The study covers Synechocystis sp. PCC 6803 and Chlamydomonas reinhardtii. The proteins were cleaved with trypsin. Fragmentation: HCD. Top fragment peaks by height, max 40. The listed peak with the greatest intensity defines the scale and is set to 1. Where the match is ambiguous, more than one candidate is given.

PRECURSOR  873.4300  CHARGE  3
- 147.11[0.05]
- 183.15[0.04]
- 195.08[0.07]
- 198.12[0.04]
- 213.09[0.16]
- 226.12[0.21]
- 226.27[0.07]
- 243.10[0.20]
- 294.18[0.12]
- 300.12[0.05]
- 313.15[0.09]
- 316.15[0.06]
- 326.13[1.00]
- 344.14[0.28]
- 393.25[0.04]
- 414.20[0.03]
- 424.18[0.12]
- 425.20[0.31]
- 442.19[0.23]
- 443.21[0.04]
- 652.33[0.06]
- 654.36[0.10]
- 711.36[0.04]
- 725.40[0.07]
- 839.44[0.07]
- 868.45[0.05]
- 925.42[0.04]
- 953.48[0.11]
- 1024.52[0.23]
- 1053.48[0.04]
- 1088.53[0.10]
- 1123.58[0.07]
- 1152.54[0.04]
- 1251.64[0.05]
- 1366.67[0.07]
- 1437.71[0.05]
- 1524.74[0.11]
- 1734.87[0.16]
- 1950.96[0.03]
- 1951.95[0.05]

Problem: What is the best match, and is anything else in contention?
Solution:
- [+42.0106]-AETVPQSEPISADQVANNAGGFVFK (prob. 0.99)

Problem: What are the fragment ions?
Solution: 147.11 = y1; 294.18 = y2; 393.25 = y3; 654.36 = y6; 725.40 = y7; 839.44 = y8; 953.48 = y9; 1024.52 = y10; 1123.58 = y11; 1251.64 = y12; 1366.67 = y13; 1437.71 = y14; 1524.74 = y15; 1734.87 = y17; 1950.96 = y19; 1088.53 = y21^2; 243.10 = b2; 344.14 = b3; 443.21 = b4; 326.13 = b3-H2O; 425.20 = b4-H2O; 316.15 = a3; 198.12 = int. PQ-CO; 226.12 = int. PQ; 313.15 = int. PQS; 414.20 = int. ADQV; 442.19 = int. PQSE; 652.33 = int. PQSEPI; 1951.95 = y19 iso1

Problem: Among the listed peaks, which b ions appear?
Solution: b2, b3 and b4.